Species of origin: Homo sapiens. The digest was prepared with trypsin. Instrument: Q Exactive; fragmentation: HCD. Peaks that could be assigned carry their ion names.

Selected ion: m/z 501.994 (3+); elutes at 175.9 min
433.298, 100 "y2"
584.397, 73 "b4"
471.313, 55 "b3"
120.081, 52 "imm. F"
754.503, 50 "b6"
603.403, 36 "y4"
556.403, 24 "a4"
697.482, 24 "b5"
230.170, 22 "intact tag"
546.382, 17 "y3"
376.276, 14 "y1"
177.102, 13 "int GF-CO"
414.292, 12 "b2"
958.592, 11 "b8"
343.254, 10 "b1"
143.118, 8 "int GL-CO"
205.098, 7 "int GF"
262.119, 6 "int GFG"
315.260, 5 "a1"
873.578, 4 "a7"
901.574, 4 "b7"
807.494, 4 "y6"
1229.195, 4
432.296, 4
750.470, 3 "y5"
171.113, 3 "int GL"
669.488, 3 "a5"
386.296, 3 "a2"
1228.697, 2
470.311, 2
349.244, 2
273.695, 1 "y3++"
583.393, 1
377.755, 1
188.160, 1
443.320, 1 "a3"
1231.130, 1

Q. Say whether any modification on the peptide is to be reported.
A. Yes, it carries a TMT 6/10/11-plex tag on the N-terminus and a TMT 6/10/11-plex tag on K11.

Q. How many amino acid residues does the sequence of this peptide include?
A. 11 amino acid residues.

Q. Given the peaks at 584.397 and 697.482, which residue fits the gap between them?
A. The spacing of 113.085 matches leucine or isoleucine (L/I), whose residue mass is 113.084.

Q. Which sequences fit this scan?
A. (+229.16)-LAGLLGFGLGK(+229.16) 0.99

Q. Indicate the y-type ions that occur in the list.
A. y1, y2, y3, y4, y5 and y6.

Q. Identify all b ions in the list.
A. b1, b2, b3, b4, b5, b6, b7 and b8.

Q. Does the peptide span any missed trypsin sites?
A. No site was missed.